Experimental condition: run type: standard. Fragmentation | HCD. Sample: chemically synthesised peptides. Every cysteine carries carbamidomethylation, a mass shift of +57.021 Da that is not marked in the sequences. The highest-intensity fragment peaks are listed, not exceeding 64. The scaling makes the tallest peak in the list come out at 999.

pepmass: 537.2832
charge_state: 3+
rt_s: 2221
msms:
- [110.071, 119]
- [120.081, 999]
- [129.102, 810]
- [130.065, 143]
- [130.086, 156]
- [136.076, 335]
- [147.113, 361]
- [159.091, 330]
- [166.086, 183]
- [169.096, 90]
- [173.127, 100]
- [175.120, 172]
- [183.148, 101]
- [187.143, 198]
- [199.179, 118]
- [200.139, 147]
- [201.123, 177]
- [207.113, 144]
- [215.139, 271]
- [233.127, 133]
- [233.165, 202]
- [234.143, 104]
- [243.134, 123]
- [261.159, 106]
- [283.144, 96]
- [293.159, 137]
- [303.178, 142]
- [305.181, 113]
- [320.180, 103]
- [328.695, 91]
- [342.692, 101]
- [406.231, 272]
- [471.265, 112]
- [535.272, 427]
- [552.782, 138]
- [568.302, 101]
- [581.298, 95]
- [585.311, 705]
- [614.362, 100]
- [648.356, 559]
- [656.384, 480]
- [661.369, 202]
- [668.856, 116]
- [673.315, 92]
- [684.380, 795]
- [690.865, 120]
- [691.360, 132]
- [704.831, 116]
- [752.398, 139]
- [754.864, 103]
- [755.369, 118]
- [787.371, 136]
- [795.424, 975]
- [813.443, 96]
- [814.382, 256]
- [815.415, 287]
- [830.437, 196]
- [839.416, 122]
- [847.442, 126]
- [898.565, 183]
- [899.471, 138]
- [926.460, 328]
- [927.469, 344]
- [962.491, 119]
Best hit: SRNLNVMFIETSAK
Probability: 99%
Other contenders: nothing close
Mods: none; Precursor mass error: -1.0 ppm; Cleavages seen: 9 of 13
What each peak is: 147.11 is y1+ +K, 305.18 is y3+ +SA, 406.23 is y4+ +T, 535.27 is y5+ +E, 648.36 is y6+ +I, 795.42 is y7+ +F, 926.46 is y8+ +M, 471.27 is b4+, 585.31 is b5+ +N, 293.16 is b5++, 684.38 is b6+ +V, 342.69 is b6++, 815.42 is b7+ +M, 962.49 is b8+ +F, 129.10 is y1-H2O+, 130.09 is y1-NH3+, 200.14 is y2-H2O+, 201.12 is y2-NH3+, 656.38 is a6+, 215.14 is internal IE-CO, 233.17 is internal FI-CO, 243.13 is internal IE, 261.16 is internal FI, 120.08 is imm. F, 927.47 is y8+ M+1